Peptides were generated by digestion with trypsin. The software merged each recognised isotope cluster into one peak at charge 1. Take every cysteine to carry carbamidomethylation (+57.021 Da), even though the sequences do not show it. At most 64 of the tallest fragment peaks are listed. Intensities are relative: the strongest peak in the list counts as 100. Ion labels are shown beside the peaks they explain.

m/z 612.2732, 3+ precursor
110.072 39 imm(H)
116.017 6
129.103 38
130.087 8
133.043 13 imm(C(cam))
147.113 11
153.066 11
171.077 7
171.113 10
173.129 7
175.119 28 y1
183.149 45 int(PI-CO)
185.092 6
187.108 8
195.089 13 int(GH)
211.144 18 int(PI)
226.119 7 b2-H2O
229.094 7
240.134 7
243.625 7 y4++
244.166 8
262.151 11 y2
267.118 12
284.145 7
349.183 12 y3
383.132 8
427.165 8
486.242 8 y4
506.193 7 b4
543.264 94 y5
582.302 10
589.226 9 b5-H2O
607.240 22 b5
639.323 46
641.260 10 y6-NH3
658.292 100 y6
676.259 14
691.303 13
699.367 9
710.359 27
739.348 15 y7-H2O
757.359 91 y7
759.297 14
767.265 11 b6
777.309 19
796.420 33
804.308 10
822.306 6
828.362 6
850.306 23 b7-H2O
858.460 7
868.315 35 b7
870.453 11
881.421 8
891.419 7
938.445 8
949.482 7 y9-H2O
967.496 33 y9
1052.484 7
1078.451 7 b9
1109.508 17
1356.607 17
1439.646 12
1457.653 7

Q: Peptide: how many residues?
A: The peptide is 16 residues long.

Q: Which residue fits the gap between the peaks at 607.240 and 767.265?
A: For a gap of 160.025, the match is cysteine (C) with carbamidomethylation, with residue mass 160.031.

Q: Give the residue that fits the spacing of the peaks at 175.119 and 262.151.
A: Between the peaks lies a gap of 87.032, matching serine (S), for which the residue mass is 87.032.

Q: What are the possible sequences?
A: KDM[+15.9949]DTCTPIVN[+0.9840]GHSSR
Match confidence: 99%

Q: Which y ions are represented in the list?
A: y1, y2, y3, y4, y5, y6, y7 and y9.

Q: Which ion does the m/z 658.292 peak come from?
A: Identity of m/z 658.292: y6 - the last 6 residues (NGHSSR), charge 1+.